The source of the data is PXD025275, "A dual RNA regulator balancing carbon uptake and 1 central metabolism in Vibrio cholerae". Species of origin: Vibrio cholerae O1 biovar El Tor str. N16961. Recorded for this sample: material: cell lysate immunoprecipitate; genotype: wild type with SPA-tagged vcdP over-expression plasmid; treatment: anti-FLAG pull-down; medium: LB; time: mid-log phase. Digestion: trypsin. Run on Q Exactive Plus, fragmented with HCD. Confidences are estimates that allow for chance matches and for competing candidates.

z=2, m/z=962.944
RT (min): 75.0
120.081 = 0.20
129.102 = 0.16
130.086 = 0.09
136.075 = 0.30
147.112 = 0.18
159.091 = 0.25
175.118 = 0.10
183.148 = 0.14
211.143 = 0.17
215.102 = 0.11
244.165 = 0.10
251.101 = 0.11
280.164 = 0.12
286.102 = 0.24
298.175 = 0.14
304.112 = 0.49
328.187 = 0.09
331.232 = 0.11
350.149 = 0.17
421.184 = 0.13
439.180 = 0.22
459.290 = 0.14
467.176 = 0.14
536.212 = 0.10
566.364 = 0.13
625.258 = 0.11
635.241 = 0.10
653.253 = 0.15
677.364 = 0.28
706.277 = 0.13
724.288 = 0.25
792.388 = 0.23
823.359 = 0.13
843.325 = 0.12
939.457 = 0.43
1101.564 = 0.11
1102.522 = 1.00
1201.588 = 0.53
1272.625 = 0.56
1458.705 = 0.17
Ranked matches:
  TSDYWAVYFDSMQAIK (99%)
Molecular formula: C89H125N19O27S
Theoretical neutral mass: 1923.8713 Da
Backbone bonds with an ion: 11 of 15
Protein's organism: Vibrio cholerae
Neutral mass: 1923.873 Da
Assigned peaks: 147.112 [y1 +K], 331.232 [y3 +AI], 459.290 [y4 +Q], 677.364 [y6 +SM], 792.388 [y7 +D], 939.457 [y8 +F], 1102.522 [y9 +Y], 1201.588 [y10 +V], 1272.625 [y11 +A], 1458.705 [y12 +W], 304.112 [b3 +TSD], 467.176 [b4 +Y], 653.253 [b5 +W], 724.288 [b6 +A], 823.359 [b7 +V], 129.102 [y1-18], 130.086 [y1-17], 286.102 [b3-18], 635.241 [b5-18], 706.277 [b6-18], 439.180 [a4], 625.258 [a5], 350.149 [int. YW], 421.184 [int. YWA], 536.212 [int. DYWA], 120.081 [imm. F], 136.075 [imm. Y], 159.091 [imm. W]